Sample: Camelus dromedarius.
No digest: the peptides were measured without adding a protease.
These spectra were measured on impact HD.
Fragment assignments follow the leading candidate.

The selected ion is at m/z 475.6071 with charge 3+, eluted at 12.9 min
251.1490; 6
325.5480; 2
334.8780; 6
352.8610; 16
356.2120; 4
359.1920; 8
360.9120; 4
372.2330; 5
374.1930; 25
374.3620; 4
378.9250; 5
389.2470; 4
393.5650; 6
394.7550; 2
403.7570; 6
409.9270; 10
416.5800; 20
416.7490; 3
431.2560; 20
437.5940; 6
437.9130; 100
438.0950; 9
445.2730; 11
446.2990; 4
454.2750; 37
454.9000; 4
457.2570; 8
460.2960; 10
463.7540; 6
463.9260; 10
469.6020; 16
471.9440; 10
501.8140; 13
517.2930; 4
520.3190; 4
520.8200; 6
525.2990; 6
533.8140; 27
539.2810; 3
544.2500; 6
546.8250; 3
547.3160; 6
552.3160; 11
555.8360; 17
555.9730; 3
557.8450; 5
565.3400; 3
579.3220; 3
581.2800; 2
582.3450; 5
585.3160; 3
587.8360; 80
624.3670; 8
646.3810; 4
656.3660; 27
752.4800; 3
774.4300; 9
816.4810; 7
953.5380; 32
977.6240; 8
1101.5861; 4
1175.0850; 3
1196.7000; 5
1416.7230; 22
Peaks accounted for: 437.9130 (y11+++), 587.8360 (y10++), 454.2750 (parent-CH4SO+++), 533.8140 (b9++), 656.3660 (y11++), 555.8360 (y10-CH4SO++), 469.6020 (parent-H2O+++), 552.3160 (y9++), 460.2960 (b8++), 359.1920 (y3), 624.3670 (y11-CH4SO++), 251.1490 (b2), 403.7570 (b7++), 525.2990 (b9-NH3++), 582.3450 (b10++), 520.3190 (y9-CH4SO++), 646.3810 (b11++), 579.3220 (y10-NH3++), 394.7550 (b7-H2O++)
Proposed peptide: IHAKRVTIM(ox)PKD (very high, 99%)
Modifications: oxidation on M9 | Precursor error: +1.8 ppm | Explained intensity: 52% | Cleavages seen: 8 of 11 | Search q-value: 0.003 | Stretches of unproven order: K4-T7